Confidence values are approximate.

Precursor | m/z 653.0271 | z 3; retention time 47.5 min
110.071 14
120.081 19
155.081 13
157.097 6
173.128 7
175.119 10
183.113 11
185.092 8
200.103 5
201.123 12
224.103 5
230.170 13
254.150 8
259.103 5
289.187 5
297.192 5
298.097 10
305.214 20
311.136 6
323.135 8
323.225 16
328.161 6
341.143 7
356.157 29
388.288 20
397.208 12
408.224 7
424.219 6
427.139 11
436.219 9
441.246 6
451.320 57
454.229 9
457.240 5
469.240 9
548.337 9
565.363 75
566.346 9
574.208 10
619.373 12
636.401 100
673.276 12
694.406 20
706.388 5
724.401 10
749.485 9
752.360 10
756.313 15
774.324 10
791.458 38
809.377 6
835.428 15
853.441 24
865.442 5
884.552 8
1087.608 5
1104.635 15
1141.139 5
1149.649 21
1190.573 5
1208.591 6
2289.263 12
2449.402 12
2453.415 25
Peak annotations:
451.320  y1 +K[TMTpro]
565.363  y2 +N
636.401  y3 +A
749.485  y4 +I
1104.635  y8
201.123  b2 +VT
457.240  b5 +AQG
724.401  b8 +PGL
853.441  b9 +E
1208.591  b13
548.337  y2-NH3
619.373  y3-NH3
1087.608  y8-NH3
183.113  b2-H2O
254.150  b3-H2O
706.388  b8-H2O
835.428  b9-H2O
1190.573  b13-H2O
173.128  a2
155.081  internal-GP
157.097  internal-PS-CO
185.092  internal-PS
200.103  internal-AQ
259.103  internal-SGN
356.157  internal-PSGN
397.208  internal-PGLE
469.240  internal-PSGNI
305.214  whole tag
Possible identities:
#1 VTAQGPGLEPSGNIANK[TMTpro], probability 99%
Modified residues: a TMTpro tag on K17
Molecular formula: C78[13C]7H142N22[15N]2O28
Monoisotopic mass: 1956.0601 Da
Mass error: -0.3 ppm
Intensity explained: 55%
Cleavages seen: 8 of 16
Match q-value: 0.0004
From protein: Filamin A (Flna, A0A8I5ZV49)
Order taken from the database: V1-T2, A3-G5, P6-L8, P10-N13

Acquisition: Biological source: Rattus norvegicus. Sample details: material: hippocampus; time: young adult (8 weeks old at start); tmt mix: ethanol gavage and water gavage rats; fraction: 17. The sample was digested using trypsin. Data were collected on Q Exactive HF.